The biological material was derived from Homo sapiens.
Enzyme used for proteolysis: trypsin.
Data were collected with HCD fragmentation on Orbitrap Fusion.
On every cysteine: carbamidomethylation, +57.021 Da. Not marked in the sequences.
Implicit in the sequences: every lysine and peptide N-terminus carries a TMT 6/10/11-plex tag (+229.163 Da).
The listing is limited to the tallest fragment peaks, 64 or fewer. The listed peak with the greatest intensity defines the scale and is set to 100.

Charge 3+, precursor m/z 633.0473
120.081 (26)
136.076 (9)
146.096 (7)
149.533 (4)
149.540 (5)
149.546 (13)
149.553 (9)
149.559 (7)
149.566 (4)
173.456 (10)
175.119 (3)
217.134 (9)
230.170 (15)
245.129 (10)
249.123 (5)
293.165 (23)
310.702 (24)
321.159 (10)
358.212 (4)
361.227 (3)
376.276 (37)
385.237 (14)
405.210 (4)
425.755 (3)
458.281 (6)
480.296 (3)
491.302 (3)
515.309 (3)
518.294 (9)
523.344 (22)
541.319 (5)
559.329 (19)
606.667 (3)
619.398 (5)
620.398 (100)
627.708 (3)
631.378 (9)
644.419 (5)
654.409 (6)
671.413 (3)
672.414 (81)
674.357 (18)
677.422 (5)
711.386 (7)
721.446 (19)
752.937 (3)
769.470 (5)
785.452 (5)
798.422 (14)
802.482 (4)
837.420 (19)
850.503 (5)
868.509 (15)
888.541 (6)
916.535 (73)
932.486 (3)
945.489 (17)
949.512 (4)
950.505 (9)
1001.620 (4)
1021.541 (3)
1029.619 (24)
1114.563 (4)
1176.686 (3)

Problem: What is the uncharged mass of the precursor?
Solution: Subtract 1.00728 from the m/z and multiply the result by 3: 1896.120 Da.

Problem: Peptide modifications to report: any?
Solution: No, none to report.

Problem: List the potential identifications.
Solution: EVTLPFLFTPFK (0.99)

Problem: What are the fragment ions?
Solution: 120.081 [F immonium], 217.134 [int PF-CO], 230.170 [cleaved tag], 245.129 [int PF], 249.123 [int FT], 310.702 [y3 2+], 358.212 [int LPF], 361.227 [y4 2+], 376.276 [y1], 425.755 [y5-H2O 2+], 458.281 [b2], 491.302 [y6 2+], 523.344 [y2], 541.319 [b3-H2O], 559.329 [b3], 620.398 [y3], 644.419 [a4], 672.414 [b4], 721.446 [y4], 769.470 [b5], 850.503 [y5-H2O], 868.509 [y5], 888.541 [a6], 916.535 [b6], 1001.620 [a7], 1029.619 [b7], 1176.686 [b8]

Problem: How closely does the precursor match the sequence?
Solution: Since the calculated m/z is 633.0462, the error works out to +1.8 ppm.